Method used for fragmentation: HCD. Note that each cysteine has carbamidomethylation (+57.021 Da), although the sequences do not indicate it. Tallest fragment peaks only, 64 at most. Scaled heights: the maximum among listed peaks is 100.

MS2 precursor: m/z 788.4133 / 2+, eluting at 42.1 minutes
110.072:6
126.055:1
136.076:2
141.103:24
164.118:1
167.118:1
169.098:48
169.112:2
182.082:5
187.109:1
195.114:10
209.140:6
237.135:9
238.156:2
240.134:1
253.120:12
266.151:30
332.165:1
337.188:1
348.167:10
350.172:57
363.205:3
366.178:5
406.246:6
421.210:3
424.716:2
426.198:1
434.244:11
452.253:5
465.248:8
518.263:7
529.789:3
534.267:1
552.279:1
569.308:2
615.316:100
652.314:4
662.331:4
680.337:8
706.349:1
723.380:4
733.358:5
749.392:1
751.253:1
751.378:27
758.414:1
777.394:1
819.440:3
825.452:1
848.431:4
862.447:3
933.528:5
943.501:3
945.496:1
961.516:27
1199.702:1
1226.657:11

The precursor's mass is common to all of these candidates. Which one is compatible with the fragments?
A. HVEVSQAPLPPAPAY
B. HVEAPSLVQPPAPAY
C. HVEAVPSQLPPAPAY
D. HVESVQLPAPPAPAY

HVEVSQAPLPPAPAY, option A.

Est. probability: 99%
Interpreted peaks: 182.082 y1+; 253.120 y2+; 350.172 y3+; 421.210 y4+; 518.263 y5+; 615.316 y6+; 825.452 y8+; 237.135 b2+; 366.178 b3+; 465.248 b4+; 552.279 b5+; 680.337 b6+; 751.378 b7+; 848.431 b8+; 424.716 b8++; 961.516 b9+; 529.789 b10++; 1226.657 b12+; 348.167 b3-H2O+; 534.267 b5-H2O+; 662.331 b6-H2O+; 943.501 b9-H2O+; 569.308 b11-H2O++; 209.140 a2+; 723.380 a7+; 141.103 AP-CO internal; 167.118 PP-CO internal; 169.098 AP internal; 187.109 VS internal; 195.114 PP internal; 240.134 APA internal; 266.151 PPA internal; 337.188 PAPA internal; 363.205 PPAP internal; 434.244 PPAPA internal; 110.072 imm H; 136.076 imm Y